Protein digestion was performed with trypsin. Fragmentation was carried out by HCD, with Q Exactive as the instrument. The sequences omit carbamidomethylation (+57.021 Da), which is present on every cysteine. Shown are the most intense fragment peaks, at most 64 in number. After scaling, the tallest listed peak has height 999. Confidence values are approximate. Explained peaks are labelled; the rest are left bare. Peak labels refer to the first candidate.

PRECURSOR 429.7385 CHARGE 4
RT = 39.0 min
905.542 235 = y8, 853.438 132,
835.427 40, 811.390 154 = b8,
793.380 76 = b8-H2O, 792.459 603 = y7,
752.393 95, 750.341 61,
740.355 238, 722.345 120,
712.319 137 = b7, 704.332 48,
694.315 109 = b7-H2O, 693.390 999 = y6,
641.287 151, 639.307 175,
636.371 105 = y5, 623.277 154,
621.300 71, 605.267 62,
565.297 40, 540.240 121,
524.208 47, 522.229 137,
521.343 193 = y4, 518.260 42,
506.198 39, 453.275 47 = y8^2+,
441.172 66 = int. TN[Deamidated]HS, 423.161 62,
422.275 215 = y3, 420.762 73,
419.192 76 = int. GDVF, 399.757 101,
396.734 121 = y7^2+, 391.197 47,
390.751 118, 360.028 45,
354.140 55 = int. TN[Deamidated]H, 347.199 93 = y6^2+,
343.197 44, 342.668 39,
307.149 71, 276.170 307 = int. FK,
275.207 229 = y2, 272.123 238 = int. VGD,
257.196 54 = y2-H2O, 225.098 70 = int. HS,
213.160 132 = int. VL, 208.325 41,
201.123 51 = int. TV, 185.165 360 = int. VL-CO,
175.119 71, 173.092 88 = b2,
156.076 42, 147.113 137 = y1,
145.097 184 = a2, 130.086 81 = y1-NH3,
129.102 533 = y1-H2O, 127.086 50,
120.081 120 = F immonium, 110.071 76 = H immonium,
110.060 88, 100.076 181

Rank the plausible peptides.
ATN[Deamidated]HSTVVLVGDVFKK - 90%

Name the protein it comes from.
Myomesin-1 (MYOM1, P52179), residues 1325 to 1340.

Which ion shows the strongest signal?
The peak at m/z 693.390 is the ion y6, which here means the last 6 residues (GDVFKK), charge 1+.